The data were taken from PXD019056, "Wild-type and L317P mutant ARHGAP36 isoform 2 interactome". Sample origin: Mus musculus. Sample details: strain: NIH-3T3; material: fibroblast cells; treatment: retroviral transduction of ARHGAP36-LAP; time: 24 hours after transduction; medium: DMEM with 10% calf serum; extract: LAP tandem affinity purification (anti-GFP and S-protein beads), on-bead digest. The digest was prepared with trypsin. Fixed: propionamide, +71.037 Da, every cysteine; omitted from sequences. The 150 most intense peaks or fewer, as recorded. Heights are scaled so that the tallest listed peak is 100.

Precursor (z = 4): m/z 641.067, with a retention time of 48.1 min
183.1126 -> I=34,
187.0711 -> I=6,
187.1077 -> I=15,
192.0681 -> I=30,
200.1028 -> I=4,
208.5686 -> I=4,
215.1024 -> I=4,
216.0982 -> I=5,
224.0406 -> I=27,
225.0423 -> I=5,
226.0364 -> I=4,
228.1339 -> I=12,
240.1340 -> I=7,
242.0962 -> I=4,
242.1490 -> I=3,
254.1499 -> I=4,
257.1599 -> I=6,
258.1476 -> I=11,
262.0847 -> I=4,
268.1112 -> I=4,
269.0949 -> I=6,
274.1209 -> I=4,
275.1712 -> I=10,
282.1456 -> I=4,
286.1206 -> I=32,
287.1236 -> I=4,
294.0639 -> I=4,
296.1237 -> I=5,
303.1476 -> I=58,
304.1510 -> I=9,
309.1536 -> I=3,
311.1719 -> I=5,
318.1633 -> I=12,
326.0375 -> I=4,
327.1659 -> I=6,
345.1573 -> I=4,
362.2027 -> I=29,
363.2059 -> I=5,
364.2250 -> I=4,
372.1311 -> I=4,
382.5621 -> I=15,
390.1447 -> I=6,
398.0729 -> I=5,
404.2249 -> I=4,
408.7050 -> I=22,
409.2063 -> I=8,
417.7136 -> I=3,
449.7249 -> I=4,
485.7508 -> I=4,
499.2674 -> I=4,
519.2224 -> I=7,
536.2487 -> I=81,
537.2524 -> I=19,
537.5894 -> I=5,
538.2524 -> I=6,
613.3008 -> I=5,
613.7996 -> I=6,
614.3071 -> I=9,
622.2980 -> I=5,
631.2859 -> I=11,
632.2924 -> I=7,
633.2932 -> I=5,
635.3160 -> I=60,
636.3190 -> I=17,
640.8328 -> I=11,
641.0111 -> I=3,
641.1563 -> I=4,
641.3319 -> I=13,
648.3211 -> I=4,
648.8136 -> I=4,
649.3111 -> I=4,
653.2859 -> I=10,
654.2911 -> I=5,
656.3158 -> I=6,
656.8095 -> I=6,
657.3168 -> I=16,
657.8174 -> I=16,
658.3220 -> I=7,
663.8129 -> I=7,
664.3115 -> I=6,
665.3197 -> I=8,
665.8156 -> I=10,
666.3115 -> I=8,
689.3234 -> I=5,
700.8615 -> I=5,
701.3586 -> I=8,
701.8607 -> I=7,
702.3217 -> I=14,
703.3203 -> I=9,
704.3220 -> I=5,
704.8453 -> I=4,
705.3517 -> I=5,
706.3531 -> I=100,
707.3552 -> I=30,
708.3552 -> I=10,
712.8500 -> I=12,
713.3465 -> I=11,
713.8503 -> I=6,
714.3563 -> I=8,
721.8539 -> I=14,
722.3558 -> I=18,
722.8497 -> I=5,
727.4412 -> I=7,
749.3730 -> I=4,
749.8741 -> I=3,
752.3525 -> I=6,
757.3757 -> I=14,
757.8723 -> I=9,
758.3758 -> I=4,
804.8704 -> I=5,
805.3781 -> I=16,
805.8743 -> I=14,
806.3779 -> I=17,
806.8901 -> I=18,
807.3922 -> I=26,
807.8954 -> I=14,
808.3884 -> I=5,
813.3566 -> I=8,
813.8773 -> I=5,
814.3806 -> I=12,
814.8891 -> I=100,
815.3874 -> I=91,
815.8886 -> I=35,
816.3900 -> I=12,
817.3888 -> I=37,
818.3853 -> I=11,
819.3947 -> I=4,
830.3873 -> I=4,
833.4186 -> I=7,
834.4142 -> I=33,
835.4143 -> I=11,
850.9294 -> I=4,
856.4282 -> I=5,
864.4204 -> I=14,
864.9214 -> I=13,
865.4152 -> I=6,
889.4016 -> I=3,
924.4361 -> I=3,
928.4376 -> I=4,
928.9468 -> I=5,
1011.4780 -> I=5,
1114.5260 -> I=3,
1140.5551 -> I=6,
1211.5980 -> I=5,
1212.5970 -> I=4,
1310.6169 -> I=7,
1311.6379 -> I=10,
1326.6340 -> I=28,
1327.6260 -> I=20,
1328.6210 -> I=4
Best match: CKPVNTFVH(+15.99)ESLADVQAVCSQK
Confidence in the match: tentative
Other candidates: none close
Observed mass: 2560.239 Da
Peak identities: {"187.07": "internal AD", "187.11": "internal DV-28", "200.10": "internal QA", "215.10": "internal DV", "216.10": "internal NT", "228.13": "internal VQ", "257.16": "y2-18", "258.15": "y2-17", "262.08": "internal CS", "274.12": "internal VC", "275.17": "y2", "286.12": "b2-17", "287.12": "b2-17 isotope", "303.15": "b2", "304.15": "b2 isotope", "309.15": "y5-18(2+)", "311.17": "internal PVN", "318.16": "y5(2+)", "345.16": "internal AVC", "362.20": "y3", "363.21": "y3 isotope", "372.13": "internal CSQ-18", "390.14": "internal CSQ", "408.71": "y7-18(2+)", "409.21": "y7-18(2+) isotope", "417.71": "y7(2+)", "499.27": "b4", "519.22": "y4-17", "536.25": "y4", "537.25": "y4 isotope", "538.25": "y4 2nd isotope", "613.30": "b5", "635.32": "y5", "636.32": "y5 isotope", "656.32": "b11-18(2+)", "656.81": "b11-17(2+)", "665.32": "b11(2+)", "665.82": "b11(2+) isotope", "666.31": "b11(2+) 2nd isotope", "689.32": "y6-17", "706.35": "y6", "707.36": "y6 isotope", "708.36": "y6 2nd isotope", "712.85": "b12-18(2+)", "713.35": "b12-18(2+) isotope", "713.85": "b12-18(2+) 2nd isotope", "714.36": "b12-18(2+) 3rd isotope", "721.85": "b12(2+)", "722.36": "b12(2+) isotope", "757.38": "b13(2+)", "757.87": "b13(2+) isotope", "758.38": "b13(2+) 2nd isotope", "806.38": "b14-17(2+)", "814.89": "b14(2+)", "815.39": "b14(2+) isotope", "815.89": "b14(2+) 2nd isotope", "816.39": "b14(2+) 3rd isotope", "817.39": "y7-17", "818.39": "y7-17 isotope", "819.39": "y7-17 2nd isotope", "834.41": "y7", "835.41": "y7 isotope", "850.93": "y15(2+)", "864.42": "b15(2+)", "864.92": "b15(2+) isotope", "865.42": "b15(2+) 2nd isotope", "924.44": "y16(2+)", "928.44": "b16(2+)", "928.95": "b16(2+) isotope"}